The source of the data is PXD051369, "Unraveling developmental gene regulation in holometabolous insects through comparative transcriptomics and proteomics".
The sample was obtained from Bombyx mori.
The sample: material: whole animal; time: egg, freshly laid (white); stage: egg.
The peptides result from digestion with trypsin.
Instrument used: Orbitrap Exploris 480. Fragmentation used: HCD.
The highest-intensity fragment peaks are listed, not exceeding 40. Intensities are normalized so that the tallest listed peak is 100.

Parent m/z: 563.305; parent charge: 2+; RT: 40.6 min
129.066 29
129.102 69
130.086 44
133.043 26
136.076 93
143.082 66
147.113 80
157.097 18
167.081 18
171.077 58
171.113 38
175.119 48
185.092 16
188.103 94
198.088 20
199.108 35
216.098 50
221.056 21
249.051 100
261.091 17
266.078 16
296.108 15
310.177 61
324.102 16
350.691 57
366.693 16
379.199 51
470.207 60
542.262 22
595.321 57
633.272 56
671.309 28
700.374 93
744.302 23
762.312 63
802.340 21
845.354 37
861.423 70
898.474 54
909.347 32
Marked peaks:
ion	m/z
y1	175.12
y7	700.37
y7^2	350.69
y9	898.47
b2	129.07
Best hit: AGVPTPTAQAGR [90%]
PTMs: none; Chemical formula: C47H80N16O16; Calculated monoisotopic mass: 1124.5938 Da; Matched intensity: 16%; Cleavages seen: 4 of 11; Organism: Bombyx mori; Stretches of unproven order: A1-G2, P4-T5, P6-G11
Likely also present: NTM[+15.9949]EYC[+57.0215]YK (2+, m/z 562.72): y1 147.11, b2 216.10, y2 310.18, y3 470.21, y4 633.27, y5 762.31, y6 909.35